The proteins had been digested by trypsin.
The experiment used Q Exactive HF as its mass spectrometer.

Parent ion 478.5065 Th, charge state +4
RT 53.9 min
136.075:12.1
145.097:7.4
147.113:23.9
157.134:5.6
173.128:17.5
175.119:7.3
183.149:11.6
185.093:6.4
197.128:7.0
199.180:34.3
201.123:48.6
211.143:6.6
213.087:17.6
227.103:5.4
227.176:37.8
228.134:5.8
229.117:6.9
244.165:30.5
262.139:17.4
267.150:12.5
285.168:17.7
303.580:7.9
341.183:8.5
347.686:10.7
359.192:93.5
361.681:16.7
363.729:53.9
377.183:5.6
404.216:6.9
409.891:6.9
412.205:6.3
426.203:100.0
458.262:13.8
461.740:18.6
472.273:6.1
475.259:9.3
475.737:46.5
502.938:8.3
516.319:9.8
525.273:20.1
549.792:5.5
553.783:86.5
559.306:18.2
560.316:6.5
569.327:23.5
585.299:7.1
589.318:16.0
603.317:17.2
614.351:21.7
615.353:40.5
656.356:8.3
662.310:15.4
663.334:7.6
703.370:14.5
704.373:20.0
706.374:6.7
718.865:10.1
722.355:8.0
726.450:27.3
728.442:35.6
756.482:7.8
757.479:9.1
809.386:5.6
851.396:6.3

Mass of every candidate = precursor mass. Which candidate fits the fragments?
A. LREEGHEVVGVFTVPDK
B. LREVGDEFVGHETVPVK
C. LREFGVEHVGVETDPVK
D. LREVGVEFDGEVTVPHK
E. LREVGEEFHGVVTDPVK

Option A: LREEGHEVVGVFTVPDK.

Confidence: confident
Assigned peaks: y1 at 147.113; y2 at 262.139; y3 at 359.192; y4 at 458.262; y5 at 559.306; y6 at 706.374; b5 at 585.299; b6 at 722.355; b6++ at 361.681; b7 at 851.396; b7++ at 426.203; b8++ at 475.737; b9++ at 525.273; b10++ at 553.783; b11++ at 603.317; y3-H2O at 341.183; b13-NH3++ at 718.865; internal-TV-CO at 173.128; internal-PD-CO at 185.093; internal-VP at 197.128; internal-TV at 201.123; internal-PD at 213.087; internal-EV at 229.117